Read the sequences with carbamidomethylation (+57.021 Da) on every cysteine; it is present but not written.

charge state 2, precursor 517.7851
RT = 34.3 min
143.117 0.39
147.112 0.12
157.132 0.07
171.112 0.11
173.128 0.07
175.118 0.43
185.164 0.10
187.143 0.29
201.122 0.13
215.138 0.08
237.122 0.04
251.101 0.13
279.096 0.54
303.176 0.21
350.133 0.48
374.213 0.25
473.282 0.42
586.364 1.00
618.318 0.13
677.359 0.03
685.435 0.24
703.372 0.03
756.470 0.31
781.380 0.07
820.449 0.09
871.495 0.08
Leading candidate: YDAVLVAAGR
Estimated confidence: high
Molecular formula: C46H75N13O14; Calculated mass: 1033.5556 Da; Explained intensity: 79%; Backbone bonds with an ion: 8 of 9; Observed mass: 1033.556 Da
Fragment matches: 143.12 is internal-AV-CO; 171.11 is internal-AV; 175.12 is y1; 251.10 is a2; 279.10 is b2; 303.18 is y3; 350.13 is b3; 374.21 is y4; 473.28 is y5; 586.36 is y6; 685.44 is y7; 756.47 is y8; 871.50 is y9

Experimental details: The peptides result from digestion with trypsin. The mass spectrometer was Q Exactive.